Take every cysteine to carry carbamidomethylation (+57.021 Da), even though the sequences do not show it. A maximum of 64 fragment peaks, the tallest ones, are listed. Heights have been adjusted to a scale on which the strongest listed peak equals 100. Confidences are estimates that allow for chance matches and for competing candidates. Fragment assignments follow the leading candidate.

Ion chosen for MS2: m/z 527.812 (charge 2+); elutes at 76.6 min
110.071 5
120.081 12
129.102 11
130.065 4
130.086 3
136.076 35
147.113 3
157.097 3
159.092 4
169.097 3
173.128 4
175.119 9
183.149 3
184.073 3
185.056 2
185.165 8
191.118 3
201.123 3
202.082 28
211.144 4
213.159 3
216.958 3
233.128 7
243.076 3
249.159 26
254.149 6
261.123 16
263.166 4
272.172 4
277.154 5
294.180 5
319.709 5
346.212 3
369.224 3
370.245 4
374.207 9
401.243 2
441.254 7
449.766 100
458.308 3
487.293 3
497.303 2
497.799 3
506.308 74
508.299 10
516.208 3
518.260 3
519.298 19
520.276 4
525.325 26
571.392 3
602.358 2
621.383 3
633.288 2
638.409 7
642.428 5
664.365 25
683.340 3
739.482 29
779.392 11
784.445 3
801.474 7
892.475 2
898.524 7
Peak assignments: 175.119 y1, 272.172 y2, 525.325 y4, 263.166 y4 2+, 638.409 y5, 319.709 y5 2+, 801.474 y6, 401.243 y6 2+, 898.524 y7, 449.766 y7 2+, 157.097 b1, 254.149 b2, 508.299 y4-NH3, 621.383 y5-NH3, 784.445 y6-NH3, 441.254 y7-NH3 2+, 129.102 a1, 519.298 prec-NH3 2+, 183.149 int IP-CO, 211.144 int IP, 233.128 int PY-CO, 249.159 int YI-CO, 261.123 int PY, 277.154 int YI, 374.207 int PYI, 136.076 imm Y
Call: [+43.0058]-LPYIPRPR [85%]
PTMs: carbamylation on the N-terminus | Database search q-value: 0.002 | Source protein: Ribosomal protein (A0A0F7SE76) | Location: 57-64 | Protein's organism: Phaffia rhodozyma | Stretches of unproven order: P5-R6

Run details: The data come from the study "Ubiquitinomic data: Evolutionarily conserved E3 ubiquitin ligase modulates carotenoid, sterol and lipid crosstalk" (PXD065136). This one is from Phaffia rhodozyma. Protease for the digest: trypsin. The instrument was Q Exactive HF-X, and the fragmentation method was HCD.